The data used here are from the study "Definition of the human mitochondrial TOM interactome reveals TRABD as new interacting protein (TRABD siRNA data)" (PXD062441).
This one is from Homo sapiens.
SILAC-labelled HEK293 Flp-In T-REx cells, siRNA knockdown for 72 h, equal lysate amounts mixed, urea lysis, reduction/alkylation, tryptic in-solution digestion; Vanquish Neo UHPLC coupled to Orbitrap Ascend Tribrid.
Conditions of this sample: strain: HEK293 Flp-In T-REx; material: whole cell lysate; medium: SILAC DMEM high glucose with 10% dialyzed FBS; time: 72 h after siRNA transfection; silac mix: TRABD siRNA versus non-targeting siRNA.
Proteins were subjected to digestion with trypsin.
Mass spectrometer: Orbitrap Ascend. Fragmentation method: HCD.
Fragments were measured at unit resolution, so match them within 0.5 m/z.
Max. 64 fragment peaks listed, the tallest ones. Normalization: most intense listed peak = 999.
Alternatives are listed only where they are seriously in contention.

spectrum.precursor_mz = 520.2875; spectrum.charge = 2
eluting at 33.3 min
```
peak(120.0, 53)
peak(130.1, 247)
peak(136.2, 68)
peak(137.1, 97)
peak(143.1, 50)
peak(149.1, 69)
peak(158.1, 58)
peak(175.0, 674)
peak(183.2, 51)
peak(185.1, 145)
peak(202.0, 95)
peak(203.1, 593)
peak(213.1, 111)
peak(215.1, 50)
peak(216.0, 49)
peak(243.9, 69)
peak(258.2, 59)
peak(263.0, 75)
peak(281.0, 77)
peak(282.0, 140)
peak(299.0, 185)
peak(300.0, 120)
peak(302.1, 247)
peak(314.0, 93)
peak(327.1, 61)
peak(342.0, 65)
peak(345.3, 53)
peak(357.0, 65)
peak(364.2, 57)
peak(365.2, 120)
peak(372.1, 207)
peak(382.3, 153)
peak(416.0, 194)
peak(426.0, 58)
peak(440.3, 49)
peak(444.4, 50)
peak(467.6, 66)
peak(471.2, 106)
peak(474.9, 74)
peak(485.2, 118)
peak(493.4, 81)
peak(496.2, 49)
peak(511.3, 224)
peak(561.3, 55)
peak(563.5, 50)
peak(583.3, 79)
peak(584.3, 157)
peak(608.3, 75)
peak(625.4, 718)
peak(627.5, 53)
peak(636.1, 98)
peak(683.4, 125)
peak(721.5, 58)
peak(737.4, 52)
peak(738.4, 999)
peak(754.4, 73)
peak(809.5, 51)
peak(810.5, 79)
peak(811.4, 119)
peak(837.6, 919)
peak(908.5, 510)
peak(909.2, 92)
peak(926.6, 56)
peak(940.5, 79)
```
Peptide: MAVLNEQVK[Label:13C(6)15N(2)] [99%]
Elemental formula: C38[13C]6H78N10[15N]2O14S
Precursor error: -1.8 ppm
Cleavages seen: 5 of 8
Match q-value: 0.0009
Protein: Nuclear autoantigenic sperm protein (NASP, P49321)
Order not fixed by the main ion series: N5-E6, Q7-K9
Labelled peaks: 137.1 [y1-H2O]; 175.0 [a2]; 185.1 [b2-H2O]; 203.1 [b2]; 302.1 [b3]; 364.2 [y3-H2O]; 365.2 [y3-NH3]; 382.3 [y3]; 493.4 [y4-H2O]; 608.3 [y5-NH3]; 625.4 [y5]; 721.5 [y6-NH3]; 738.4 [y6]; 837.6 [y7]; 908.5 [y8]